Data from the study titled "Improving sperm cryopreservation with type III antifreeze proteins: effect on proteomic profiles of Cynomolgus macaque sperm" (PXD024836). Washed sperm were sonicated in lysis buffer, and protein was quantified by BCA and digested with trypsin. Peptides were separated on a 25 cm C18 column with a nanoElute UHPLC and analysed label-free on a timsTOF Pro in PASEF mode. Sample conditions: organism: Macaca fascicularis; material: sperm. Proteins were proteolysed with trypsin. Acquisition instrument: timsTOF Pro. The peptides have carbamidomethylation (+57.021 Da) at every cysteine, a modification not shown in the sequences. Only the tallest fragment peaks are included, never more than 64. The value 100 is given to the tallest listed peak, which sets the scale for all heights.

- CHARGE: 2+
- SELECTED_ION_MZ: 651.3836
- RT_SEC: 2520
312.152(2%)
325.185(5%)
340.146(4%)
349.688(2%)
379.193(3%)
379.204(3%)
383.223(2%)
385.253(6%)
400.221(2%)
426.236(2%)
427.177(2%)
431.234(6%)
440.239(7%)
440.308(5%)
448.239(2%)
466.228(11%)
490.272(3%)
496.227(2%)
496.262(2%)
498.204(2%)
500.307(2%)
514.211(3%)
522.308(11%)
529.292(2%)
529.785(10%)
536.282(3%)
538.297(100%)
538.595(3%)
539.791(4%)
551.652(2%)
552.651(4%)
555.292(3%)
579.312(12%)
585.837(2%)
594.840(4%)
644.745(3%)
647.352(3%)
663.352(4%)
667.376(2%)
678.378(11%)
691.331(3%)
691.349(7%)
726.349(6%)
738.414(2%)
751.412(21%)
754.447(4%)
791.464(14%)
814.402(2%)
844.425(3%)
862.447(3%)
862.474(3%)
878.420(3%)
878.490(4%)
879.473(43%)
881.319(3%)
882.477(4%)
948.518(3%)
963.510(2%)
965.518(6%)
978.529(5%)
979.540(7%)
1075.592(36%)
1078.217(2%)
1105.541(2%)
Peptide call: LIPVQTQHPIR, firm, 99%
PTMs: none
Elemental formula: C59H100N18O15
Precursor mass error: -6.8 ppm
Share of listed intensity explained: 59%
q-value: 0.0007
Neutral mass: 1300.753 Da
Specificity: one end was not made by the enzyme
Order not fixed by the main ion series: T6-Q7, P9-R11
Annotation: internal-PVQ 325.19, y3 385.25, y7-H2O++ 431.23, y7++ 440.24, y4 522.31, y9-H2O++ 529.29, y9-NH3++ 529.79, y9++ 538.30, y10-H2O++ 585.84, y10++ 594.84, internal-PVQTQH 691.35, y6 751.41, y7-NH3 862.45, y7 879.47, y8 978.53, y9 1075.59